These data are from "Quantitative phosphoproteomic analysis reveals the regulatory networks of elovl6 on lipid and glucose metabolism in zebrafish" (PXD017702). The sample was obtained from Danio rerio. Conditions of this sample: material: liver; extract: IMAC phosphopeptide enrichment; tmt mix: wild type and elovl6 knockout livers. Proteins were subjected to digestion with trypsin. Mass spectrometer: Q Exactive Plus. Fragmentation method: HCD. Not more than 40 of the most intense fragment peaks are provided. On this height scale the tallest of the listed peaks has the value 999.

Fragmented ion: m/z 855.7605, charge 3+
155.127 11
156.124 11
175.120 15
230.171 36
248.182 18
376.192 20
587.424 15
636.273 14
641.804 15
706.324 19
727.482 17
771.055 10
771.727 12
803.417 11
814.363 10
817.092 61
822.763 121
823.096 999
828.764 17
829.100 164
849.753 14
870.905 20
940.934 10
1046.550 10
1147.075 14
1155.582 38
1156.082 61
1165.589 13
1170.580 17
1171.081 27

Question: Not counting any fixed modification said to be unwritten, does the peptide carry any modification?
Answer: Yes. To be listed: a TMT 6/10/11-plex tag on the N-terminus, a TMT 6/10/11-plex tag on K1, phosphorylation on S3, a TMT 6/10/11-plex tag on K8 and carbamidomethylation on C9.

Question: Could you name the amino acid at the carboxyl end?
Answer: R, arginine.

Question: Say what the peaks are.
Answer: 175.120 y1 +R | 376.192 y3 +NS | 636.273 y5 +ME | 641.804 y8++ +K[+229.1629]C[+57.0215]E | 706.324 y9++ +E | 814.363 y11++ +SE | 870.905 y12++ +I | 587.424 b1 +[+229.1629]-K[+229.1629] | 940.934 y14-H3PO4++ | 727.482 b3-H3PO4 | 1046.550 b12-H3PO4++ | 1147.075 b14-H3PO4++ | 823.096 precursor-H3PO4+++ | 849.753 precursor-H2O+++ | 230.171 tag ion

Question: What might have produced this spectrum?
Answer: [+229.1629]-K[+229.1629]AS[+79.9663]ISEEK[+229.1629]C[+57.0215]EMENSR
Chance of being right: 0.98
Runners-up: none close

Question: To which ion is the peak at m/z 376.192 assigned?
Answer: You are looking at y3 at m/z 376.192, which corresponds to the last 3 residues (NSR), charge 1+.

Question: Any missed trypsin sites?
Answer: Yes, 2; the enzyme did not cut after K1 and K8.

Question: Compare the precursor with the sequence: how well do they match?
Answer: The calculated m/z equals 855.7601; accordingly, the error equals +0.5 ppm.

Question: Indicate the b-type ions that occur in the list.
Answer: b1.